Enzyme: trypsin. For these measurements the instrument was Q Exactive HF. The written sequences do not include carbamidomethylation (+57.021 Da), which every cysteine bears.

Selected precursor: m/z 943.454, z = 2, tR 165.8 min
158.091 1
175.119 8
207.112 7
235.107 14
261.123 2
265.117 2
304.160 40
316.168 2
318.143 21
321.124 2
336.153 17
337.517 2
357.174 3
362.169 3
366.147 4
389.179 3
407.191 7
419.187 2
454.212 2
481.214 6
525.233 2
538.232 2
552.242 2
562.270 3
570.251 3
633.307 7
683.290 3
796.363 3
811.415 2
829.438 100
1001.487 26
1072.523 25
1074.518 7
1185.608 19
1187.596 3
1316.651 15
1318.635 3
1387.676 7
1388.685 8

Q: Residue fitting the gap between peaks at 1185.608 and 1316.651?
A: gap=131.043; residue=methionine (M); residue mass=131.040

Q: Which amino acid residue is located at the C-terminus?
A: Arginine (R).

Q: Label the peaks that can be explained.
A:
y1 +R	175.119
y2 +E	304.160
y3 +D	419.187
y7	829.438
y9 +GD	1001.487
y10 +A	1072.523
y11 +L	1185.608
y12 +M	1316.651
y13 +A	1387.676
b2 +YA	235.107
b3 +T	336.153
b5 +YA	570.251
y1-NH3	158.091
b3-H2O	318.143
b5-H2O	552.242
b6-H2O	683.290
b7-H2O	796.363
a2	207.112
internal TY	265.117
internal AML	316.168
internal LAGD	357.174
internal YAM	366.147
internal ATYA	407.191
y13 13C	1388.685

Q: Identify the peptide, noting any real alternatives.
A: {"YATYAMLAGDPSILDER": 0.99}